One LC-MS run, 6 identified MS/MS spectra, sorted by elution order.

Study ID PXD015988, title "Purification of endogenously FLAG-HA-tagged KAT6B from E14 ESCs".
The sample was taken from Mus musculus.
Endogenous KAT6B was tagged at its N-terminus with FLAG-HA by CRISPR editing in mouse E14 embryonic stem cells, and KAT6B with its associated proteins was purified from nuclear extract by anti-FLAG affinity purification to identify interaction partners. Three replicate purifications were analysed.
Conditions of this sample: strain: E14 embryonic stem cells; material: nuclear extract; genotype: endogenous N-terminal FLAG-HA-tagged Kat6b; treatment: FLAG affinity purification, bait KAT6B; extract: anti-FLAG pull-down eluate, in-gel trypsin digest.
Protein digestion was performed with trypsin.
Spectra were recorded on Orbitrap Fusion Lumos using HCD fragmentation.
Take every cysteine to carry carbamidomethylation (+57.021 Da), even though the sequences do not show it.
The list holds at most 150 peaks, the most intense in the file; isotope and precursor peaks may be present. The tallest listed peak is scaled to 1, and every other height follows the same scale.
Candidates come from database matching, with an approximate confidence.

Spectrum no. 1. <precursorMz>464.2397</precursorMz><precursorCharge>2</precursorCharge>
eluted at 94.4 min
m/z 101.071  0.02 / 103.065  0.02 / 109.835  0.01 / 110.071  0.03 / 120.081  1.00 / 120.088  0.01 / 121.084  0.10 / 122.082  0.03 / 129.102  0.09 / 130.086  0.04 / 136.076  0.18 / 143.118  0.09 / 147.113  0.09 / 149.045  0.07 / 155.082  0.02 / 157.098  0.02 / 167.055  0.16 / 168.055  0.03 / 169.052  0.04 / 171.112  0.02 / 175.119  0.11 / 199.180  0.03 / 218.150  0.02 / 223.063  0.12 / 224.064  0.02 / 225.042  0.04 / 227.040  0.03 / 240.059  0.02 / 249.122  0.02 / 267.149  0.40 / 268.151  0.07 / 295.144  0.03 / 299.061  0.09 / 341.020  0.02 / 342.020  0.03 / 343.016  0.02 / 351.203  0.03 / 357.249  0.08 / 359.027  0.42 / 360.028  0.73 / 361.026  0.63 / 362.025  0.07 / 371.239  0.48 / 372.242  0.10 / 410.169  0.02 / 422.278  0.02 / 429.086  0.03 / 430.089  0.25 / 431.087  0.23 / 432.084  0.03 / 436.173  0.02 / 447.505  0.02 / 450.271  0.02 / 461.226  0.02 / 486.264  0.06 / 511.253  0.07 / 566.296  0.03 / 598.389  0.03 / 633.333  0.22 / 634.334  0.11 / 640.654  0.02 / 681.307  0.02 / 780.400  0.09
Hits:
1) FFFDPVR: 98%
Modified residues: none
Molecular formula: C47H62N10O10
Monoisotopic mass: 926.4650 Da
Error: -0.2 ppm
Explained intensity: 40%
Residues the ladder does not order: P5-V6
Ion assignments: 120.08 imm F, 121.08 imm F M+1, 175.12 y1, 267.15 a2, 268.15 a2 M+1, 295.14 b2, 371.24 y3, 372.24 y3 M+1, 410.17 internal FFD, 486.26 y4, 633.33 y5, 634.33 y5 M+1, 780.40 y6

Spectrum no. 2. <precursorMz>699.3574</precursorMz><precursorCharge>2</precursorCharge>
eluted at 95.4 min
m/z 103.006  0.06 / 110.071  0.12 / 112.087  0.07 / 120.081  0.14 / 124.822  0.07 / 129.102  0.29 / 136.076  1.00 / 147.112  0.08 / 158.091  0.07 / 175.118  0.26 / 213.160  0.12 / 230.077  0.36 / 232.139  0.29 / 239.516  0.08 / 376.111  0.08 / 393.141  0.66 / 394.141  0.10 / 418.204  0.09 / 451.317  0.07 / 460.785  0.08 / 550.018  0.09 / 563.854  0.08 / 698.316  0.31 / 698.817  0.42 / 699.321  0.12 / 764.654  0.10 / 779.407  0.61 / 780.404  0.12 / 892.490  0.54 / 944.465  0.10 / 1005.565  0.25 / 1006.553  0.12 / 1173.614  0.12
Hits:
1) NDYLIGEVYVGR: 99%
Modified residues: none
Molecular formula: C63H96N16O20
Monoisotopic mass: 1396.6987 Da
Error: +1.1 ppm
Explained intensity: 62%
Residues the ladder does not order: N1-D2, G6-V10
Ion assignments: 112.09 imm R-NH3, 136.08 imm Y, 158.09 y1-NH3, 175.12 y1, 230.08 b2, 232.14 y2, 376.11 b3-NH3, 393.14 b3, 394.14 b3 M+1, 779.41 y7, 780.40 y7 M+1, 892.49 y8, 1005.57 y9

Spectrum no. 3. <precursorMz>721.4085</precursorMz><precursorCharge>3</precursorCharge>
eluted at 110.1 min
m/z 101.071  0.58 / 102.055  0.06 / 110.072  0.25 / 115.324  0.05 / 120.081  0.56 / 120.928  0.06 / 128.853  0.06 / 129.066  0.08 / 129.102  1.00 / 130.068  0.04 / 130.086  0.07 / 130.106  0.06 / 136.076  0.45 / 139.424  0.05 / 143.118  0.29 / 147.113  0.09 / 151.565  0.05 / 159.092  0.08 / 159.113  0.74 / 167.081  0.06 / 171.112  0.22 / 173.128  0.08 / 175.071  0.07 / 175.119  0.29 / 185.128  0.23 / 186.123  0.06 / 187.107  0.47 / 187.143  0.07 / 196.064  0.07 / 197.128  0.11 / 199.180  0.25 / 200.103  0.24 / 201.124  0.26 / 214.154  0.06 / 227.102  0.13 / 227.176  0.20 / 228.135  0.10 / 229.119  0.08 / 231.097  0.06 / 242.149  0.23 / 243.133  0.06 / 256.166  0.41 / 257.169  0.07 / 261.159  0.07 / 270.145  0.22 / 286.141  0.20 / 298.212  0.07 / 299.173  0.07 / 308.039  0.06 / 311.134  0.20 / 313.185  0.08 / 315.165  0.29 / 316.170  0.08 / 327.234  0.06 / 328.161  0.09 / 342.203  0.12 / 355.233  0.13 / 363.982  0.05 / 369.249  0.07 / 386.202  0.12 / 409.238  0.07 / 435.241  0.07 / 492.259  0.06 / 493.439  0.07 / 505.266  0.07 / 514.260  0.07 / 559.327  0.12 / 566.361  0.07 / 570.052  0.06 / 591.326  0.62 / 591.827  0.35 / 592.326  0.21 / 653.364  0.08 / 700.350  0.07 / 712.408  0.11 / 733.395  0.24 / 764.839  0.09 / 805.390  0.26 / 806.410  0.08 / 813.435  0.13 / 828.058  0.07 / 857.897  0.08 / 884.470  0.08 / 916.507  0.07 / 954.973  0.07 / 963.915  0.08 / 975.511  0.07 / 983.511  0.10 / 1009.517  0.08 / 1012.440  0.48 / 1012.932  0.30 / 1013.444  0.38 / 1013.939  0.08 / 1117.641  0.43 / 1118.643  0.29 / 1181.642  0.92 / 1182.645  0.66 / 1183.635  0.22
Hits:
1) SVQAQLLAAVPSLALQHM[Oxidation]LR: 99%
Modified residues: oxidation on M18
Molecular formula: C95H164N28O27S
Monoisotopic mass: 2161.2041 Da
Error: -0.2 ppm
Explained intensity: 45%
Residues the ladder does not order: S1-V2, L6-V10, P11-L13, Q16-H17, M18-L19
Ion assignments: 101.07 imm Q, 110.07 imm H, 159.11 a2, 175.12 y1, 187.11 b2, 242.15 internal AAV, 256.17 internal LAA, 257.17 internal LAA M+1, 298.21 internal LLA, 299.17 internal VQA, 313.19 internal AQL, 315.17 b3, 316.17 b3 M+1, 328.16 internal QAQ, 355.23 internal QLL, 369.25 internal LLAA, 386.20 b4, 435.24 y3, 514.26 b5, 559.33 y10-CH4SO(2+), 591.33 y10(2+), 591.83 y10(2+) M+1, 592.33 y10(2+) M+2, 700.35 y5, 813.44 y6, 884.47 y7, 1117.64 y10-CH4SO, 1118.64 y10-CH4SO M+1, 1181.64 y10, 1182.65 y10 M+1

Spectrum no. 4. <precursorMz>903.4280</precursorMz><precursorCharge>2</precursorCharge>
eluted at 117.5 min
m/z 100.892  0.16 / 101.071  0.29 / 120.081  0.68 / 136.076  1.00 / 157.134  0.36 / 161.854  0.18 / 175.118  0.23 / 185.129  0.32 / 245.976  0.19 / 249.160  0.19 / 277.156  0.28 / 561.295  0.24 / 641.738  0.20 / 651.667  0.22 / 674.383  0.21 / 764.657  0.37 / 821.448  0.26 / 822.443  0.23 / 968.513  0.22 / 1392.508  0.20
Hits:
1) ALYDSCQFFLSGLER: 90%
Modified residues: only the fixed ones
Molecular formula: C81H120N20O25S
Monoisotopic mass: 1804.8454 Da
Error: -2.2 ppm
Explained intensity: 71%
Residues the ladder does not order: A1-L2, Y3-Q7, S11-E14
Ion assignments: 101.07 imm Q, 120.08 imm F, 136.08 imm Y, 157.13 a2, 175.12 y1, 185.13 b2, 249.16 internal LY-CO, 277.16 internal LY, 561.30 y5, 674.38 y6, 821.45 y7, 968.51 y8

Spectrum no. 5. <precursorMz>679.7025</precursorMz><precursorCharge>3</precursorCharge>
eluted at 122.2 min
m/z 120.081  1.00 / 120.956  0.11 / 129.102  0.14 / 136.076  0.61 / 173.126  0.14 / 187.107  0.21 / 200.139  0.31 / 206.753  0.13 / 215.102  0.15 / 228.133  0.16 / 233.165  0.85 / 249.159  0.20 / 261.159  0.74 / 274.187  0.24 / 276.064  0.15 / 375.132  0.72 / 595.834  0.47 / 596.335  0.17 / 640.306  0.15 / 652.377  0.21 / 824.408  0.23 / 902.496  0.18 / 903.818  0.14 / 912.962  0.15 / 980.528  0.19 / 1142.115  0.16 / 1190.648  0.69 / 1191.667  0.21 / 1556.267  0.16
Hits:
1) LFVCDVLPLIINNHDVR: 90%
Modified residues: only the fixed ones
Molecular formula: C92H149N25O25S
Monoisotopic mass: 2036.0877 Da
Error: -1.0 ppm
Explained intensity: 62%
Residues the ladder does not order: L1-F2, V3-V6, P8-L9, I10-D15, V16-R17
Ion assignments: 120.08 imm F, 187.11 internal DV-CO, 200.14 internal IN-CO, 215.10 internal DV, 228.13 internal IN, 233.17 a2, 261.16 b2, 274.19 y2, 276.06 internal CD, 375.13 internal VCD, 595.83 y10(2+), 596.34 y10(2+) M+1, 652.38 y11(2+), 980.53 y8

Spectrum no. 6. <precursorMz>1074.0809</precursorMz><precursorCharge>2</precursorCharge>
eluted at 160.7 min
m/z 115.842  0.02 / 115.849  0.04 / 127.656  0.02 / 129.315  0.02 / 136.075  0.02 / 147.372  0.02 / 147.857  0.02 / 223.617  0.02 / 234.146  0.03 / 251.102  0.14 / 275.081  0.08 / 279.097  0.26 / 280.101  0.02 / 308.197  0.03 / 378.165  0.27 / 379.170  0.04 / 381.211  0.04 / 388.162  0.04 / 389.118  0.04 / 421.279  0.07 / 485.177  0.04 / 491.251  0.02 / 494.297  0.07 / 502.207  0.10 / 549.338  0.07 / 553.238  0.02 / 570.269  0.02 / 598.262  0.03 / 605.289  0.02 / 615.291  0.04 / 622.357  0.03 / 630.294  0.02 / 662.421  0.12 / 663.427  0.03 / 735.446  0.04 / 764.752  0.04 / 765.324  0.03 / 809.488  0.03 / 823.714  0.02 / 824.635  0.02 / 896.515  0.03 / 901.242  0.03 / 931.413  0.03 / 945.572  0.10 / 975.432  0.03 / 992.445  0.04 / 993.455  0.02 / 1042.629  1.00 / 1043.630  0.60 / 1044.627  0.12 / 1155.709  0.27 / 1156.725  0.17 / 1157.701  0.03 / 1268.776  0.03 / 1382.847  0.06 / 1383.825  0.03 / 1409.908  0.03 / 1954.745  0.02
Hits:
1) DYVLNCNILPPLLQLFSK: 99%
Modified residues: only the fixed ones
Molecular formula: C100H159N23O27S
Monoisotopic mass: 2146.1496 Da
Error: -1.1 ppm
Explained intensity: 82%
Residues the ladder does not order: D1-Y2, P11-L12, S17-K18
Ion assignments: 136.08 imm Y, 234.15 y2, 251.10 a2, 275.08 internal NC, 279.10 b2, 280.10 b2 M+1, 308.20 internal LPP, 378.17 b3, 379.17 b3 M+1, 381.21 y3, 388.16 internal LNC, 421.28 internal ILPP, 491.25 b4, 494.30 y4, 502.21 internal LNCN, 549.34 internal PPLLQ, 605.29 b5, 622.36 y5, 662.42 internal PPLLQL, 663.43 internal PPLLQL M+1, 735.45 y6, 765.32 b6, 945.57 y8, 975.43 b8-NH3, 992.45 b8, 993.46 b8 M+1, 1042.63 y9, 1043.63 y9 M+1, 1044.63 y9 M+2, 1155.71 y10, 1268.78 y11, 1382.85 y12